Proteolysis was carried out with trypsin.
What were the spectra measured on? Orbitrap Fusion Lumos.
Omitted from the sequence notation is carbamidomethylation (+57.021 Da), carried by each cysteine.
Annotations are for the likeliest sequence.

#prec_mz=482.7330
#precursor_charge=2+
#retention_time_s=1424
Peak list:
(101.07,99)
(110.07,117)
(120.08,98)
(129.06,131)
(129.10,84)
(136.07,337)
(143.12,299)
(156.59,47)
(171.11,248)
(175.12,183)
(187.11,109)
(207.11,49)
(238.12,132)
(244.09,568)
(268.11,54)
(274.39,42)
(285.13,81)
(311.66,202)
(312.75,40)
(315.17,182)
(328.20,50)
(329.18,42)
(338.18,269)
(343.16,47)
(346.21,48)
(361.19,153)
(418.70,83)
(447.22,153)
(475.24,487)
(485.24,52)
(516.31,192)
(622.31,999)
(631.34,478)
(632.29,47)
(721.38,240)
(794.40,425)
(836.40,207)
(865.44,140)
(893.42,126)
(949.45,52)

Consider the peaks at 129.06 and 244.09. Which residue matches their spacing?
The distance between the peaks is 115.03, which fits the residue mass of aspartate (D), 115.03.

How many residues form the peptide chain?
8 residues.

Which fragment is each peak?
175.12: y_1 +R, 338.18: y_2 +Y, 475.24: y_3 +H, 622.31: y_4 +F, 311.66: y_4++, 721.38: y_5 +V, 361.19: y_5++, 836.40: y_6 +D, 418.70: y_6++, 893.42: y_7 +G, 447.22: y_7++, 129.06: b_2 +AG, 244.09: b_3 +D, 343.16: b_4 +V, 101.07: a_2, 315.17: a_4, 285.13: internal FH, 110.07: Imm-H, 120.08: Imm-F, 136.07: Imm-Y

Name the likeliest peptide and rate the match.
AGDVFHYR - 99%